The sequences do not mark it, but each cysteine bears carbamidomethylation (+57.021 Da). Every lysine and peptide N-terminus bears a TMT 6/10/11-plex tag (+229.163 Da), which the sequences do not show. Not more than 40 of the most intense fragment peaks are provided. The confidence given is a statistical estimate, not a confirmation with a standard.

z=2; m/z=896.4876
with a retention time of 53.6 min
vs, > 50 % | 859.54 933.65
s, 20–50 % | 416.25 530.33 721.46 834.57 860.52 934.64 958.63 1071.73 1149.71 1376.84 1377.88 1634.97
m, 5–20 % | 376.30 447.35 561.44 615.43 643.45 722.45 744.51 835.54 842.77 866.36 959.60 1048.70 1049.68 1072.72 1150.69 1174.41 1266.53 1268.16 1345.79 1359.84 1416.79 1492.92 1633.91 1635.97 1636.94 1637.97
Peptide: ADNITDVICNAK (prob. 0.99)
Molecular formula: C70[13C]8H132N18[15N]2O25S
Theoretical neutral mass: 1790.9602 Da
Mass error: +0.2 ppm
Share of listed intensity explained: 83%
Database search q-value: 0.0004
Measured neutral mass: 1790.961 Da
Peaks accounted for: 376.30 is y1; 447.35 is y2; 561.44 is y3; 721.46 is y4; 834.57 is y5; 933.65 is y6; 1048.70 is y7; 1149.71 is y8; 1376.84 is y10; 416.25 is b2; 530.33 is b3; 643.45 is b4; 744.51 is b5; 859.54 is b6; 958.63 is b7; 1071.73 is b8; 1345.79 is b10; 1416.79 is b11; 1359.84 is y10-NH3; 615.43 is a4; 722.45 is y4 isotope; 835.54 is y5 isotope; 860.52 is b6 isotope; 934.64 is y6 isotope; 959.60 is b7 isotope; 1049.68 is y7 isotope; 1072.72 is b8 isotope; 1150.69 is y8 isotope; 1377.88 is y10 isotope

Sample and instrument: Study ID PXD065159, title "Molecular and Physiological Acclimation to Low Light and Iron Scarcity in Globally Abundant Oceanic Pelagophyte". The sample derives from Pelagomonas calceolata. Sample conditions: strain: CCMP1756; material: cells; medium: Aquil synthetic seawater; mixed conditions: iron replete, deplete and resupply at high and low light, day and night, plus pooled reference; fraction: 9. Digestion was done with trypsin. Fragment spectra were generated by CID and measured on LTQ Orbitrap Velos. Fragment tolerance: 0.5 m/z.